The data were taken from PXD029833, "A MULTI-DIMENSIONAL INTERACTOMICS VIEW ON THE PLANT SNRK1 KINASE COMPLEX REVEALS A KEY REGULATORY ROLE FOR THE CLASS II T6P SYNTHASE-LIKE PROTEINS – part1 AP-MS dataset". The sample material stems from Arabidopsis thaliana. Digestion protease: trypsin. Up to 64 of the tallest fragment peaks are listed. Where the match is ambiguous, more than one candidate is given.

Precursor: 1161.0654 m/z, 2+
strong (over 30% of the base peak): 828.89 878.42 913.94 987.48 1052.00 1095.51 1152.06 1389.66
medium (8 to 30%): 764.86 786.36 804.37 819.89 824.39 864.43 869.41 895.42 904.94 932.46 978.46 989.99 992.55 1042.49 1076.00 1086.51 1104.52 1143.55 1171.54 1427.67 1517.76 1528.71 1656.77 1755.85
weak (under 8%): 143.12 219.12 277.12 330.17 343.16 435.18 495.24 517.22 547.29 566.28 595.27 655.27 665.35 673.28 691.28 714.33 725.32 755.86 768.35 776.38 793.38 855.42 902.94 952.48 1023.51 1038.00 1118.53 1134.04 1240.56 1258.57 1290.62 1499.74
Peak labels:
b19++	913.94
b21++	1052.00
b18++	878.42
y13	1389.66
p-H2O++	1152.06
b20++	987.48
b17++	828.89
b22++	1095.51
y14	1517.76
b10	932.46
b18	1755.85
b22-H2O++	1086.51
b17-H2O++	819.89
b15	1427.67
b19-H2O++	904.94
b17	1656.77
b16++	764.86
b18-H2O++	869.41
b9-H2O	786.36
b16	1528.71
b9	804.37
y21++	1076.00
y19++	989.99
b20-H2O++	978.46
b8	691.28
b8-H2O	673.28
y6	665.35
y17++	902.94
int. FE	277.12
y7-NH3	776.38
y10	1118.53
y4	495.24
b14	1290.62
a2	143.12
y14-H2O	1499.74
y3-H2O	330.17
b16-H2O++	755.86
int. AFES	435.18
y5	566.28
b15++	714.33
b4	343.16
b6	517.22
Hits: {"GLGDSSSSLKPSSSHTQVAFESI": "firm"}
Monoisotopic mass: 2320.1183 Da | Precursor mass error: -0.9 ppm | Share of listed intensity explained: 84% | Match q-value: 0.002 | Protein match: Probable alpha,alpha-trehalose-phosphate synthase [UDP-forming] 8 (TPS8, Q0WUI9) | Protein positions: 833-855 | Neutral mass: 2320.116 Da